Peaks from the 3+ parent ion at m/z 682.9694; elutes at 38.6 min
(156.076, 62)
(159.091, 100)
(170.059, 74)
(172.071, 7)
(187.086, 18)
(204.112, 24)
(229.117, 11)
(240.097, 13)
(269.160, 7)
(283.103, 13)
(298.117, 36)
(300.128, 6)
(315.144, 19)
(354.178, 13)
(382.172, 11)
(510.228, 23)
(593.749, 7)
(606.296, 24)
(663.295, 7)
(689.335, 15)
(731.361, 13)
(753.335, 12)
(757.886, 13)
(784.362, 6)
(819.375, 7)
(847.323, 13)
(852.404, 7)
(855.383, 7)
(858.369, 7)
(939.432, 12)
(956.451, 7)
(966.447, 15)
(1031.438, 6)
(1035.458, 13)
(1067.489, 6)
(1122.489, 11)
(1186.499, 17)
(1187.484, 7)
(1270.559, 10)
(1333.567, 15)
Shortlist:
* WQEGNVFSC(+57.02)SVM(+15.99)HEALH, 90%
Share of listed intensity explained: 53% | Backbone bonds with an ion: 9 of 16 | Protein: Immunoglobulin heavy constant gamma 4 (IGHG4, P01861) | Taxon: Homo sapiens | Neutral mass: 2045.886 Da | Order taken from the database: W1-Q2, E3-V6, S8-C9, H13-A15
Fragment ions:
(156.076, 62) "y1"
(159.091, 100) "imm(W)"
(170.059, 74) "none"
(172.071, 7) "internal-GN"
(187.086, 18) "none"
(204.112, 24) "none"
(229.117, 11) "none"
(240.097, 13) "none"
(269.160, 7) "y2"
(283.103, 13) "none"
(298.117, 36) "b2-NH3"
(300.128, 6) "none"
(315.144, 19) "b2"
(354.178, 13) "none"
(382.172, 11) "none"
(510.228, 23) "none"
(593.749, 7) "y10^2"
(606.296, 24) "y5"
(663.295, 7) "none"
(689.335, 15) "y6-CH4SO"
(731.361, 13) "none"
(753.335, 12) "y6"
(757.886, 13) "none"
(784.362, 6) "none"
(819.375, 7) "none"
(847.323, 13) "none"
(852.404, 7) "y7"
(855.383, 7) "none"
(858.369, 7) "y15-NH3^2"
(939.432, 12) "y8"
(956.451, 7) "none"
(966.447, 15) "none"
(1031.438, 6) "none"
(1035.458, 13) "y9-CH4SO"
(1067.489, 6) "none"
(1122.489, 11) "y10-CH4SO"
(1186.499, 17) "y10"
(1187.484, 7) "none"
(1270.559, 10) "none"
(1333.567, 15) "y11"

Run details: Taxonomy: Homo sapiens. Conditions of this sample: material: urine; method: MStern blot, Q Exactive, 75 min gradient, DDA. Fragmentation: HCD.